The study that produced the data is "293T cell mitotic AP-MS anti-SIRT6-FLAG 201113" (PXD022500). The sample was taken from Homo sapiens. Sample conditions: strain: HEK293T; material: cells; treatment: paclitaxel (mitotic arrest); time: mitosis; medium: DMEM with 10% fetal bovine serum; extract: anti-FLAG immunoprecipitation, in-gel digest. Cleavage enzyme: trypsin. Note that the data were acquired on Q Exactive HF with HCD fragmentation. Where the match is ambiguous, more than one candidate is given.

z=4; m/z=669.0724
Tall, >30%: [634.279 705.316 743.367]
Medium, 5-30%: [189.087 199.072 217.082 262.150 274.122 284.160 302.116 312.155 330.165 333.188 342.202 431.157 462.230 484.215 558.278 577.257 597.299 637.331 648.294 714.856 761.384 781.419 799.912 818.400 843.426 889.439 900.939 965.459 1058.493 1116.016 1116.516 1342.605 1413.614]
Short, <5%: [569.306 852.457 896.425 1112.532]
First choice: DTILDWEDSLPDRDLALAD(+57.02)EASR (leaning)
Precursor neutral mass: 2672.260 Da
Fragment annotation: 262.15 is y2, 333.19 is y3, 462.23 is y4, 634.28 is y5, 705.32 is y6, 818.40 is y7, 889.44 is y8, 637.33 is y11^2, 743.37 is y13^2, 799.91 is y14^2, 843.43 is y15^2, 900.94 is y16^2, 965.46 is y17^2, 1058.49 is y18^2, 1116.02 is y19^2, 217.08 is b2, 330.17 is b3, 558.28 is b5, 199.07 is b2-H2O, 312.16 is b3-H2O, 189.09 is a2, 342.20 is internal ILD, 431.16 is internal DWE, 484.22 is internal PDRD, 597.30 is internal PDRDL, 1116.52 is y19^2 M+1